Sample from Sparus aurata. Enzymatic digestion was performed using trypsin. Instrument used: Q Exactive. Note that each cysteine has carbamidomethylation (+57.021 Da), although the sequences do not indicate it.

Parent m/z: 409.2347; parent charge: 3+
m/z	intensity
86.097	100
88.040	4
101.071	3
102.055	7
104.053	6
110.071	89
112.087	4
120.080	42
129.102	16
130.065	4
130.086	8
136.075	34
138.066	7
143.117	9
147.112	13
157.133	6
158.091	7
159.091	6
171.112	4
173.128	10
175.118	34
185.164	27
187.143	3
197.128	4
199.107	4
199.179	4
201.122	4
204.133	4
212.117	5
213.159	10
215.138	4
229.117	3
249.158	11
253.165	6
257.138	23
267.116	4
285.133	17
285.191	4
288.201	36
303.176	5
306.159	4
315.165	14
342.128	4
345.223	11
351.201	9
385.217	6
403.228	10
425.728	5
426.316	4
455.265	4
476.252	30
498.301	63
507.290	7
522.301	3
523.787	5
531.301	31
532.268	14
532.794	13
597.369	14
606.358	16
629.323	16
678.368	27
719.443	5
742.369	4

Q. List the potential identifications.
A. {"IRLDVPEDLR": "high, 99%"}

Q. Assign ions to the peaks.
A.
* 175.118 = y1+
* 288.201 = y2+
* 403.228 = y3+
* 532.268 = y4+
* 629.323 = y5+
* 315.165 = y5++
* 498.301 = b4+
* 597.369 = b5+
* 158.091 = y1-NH3+
* 385.217 = y3-H2O+
* 306.159 = y5-H2O++
* 253.165 = b2-NH3+
* 342.128 = int(PED)
* 86.097 = imm L/I
* 88.040 = imm D
* 102.055 = imm E
* 112.087 = imm R-NH3

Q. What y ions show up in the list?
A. y1, y2, y3, y4 and y5.